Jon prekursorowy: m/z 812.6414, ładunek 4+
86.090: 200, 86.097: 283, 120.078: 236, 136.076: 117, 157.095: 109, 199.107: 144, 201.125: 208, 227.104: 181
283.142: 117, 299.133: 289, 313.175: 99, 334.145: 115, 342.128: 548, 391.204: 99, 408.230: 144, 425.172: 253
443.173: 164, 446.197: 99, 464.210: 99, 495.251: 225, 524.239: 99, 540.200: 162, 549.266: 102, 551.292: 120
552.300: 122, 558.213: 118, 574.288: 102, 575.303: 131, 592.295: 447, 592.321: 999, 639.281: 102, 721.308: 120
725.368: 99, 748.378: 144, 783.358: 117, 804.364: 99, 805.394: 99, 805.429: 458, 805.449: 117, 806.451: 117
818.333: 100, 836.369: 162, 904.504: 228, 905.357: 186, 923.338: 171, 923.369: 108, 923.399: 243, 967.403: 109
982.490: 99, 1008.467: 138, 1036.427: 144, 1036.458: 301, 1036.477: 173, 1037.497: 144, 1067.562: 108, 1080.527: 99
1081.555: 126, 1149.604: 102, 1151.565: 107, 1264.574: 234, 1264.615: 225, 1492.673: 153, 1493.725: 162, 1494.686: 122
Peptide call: KGEFSGDDSLLDLDPEDTVFYVGGVPSNFK (0.90)
PTMs: none | Matched intensity: 44% | Bonds covered: 12 of 29 | Protein's organism: Homo sapiens | Stretches of unproven order: K1-S5, G6-D7, D8-S9, L11-D12, L13-D14, P15-F20, G23-V25, N28-K30
Ion assignments:
immonium L/I	86.097
immonium Y	136.076
internal-PSN	299.133
internal-DPE	342.128
y3-NH3	391.204
y3	408.230
y4	495.251
b5	549.266
y5-H2O	574.288
y5	592.321
b7	721.308
y8	805.429
b8-H2O	818.333
y9	904.504
b9-H2O	905.357
b9	923.369
b19-H2O++	1008.467
b10	1036.458
y10	1067.562
b12	1264.574
b14	1492.673

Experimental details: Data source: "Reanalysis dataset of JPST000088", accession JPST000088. Biological source: Homo sapiens. Protease: trypsin. Which instrument? TripleTOF 5600.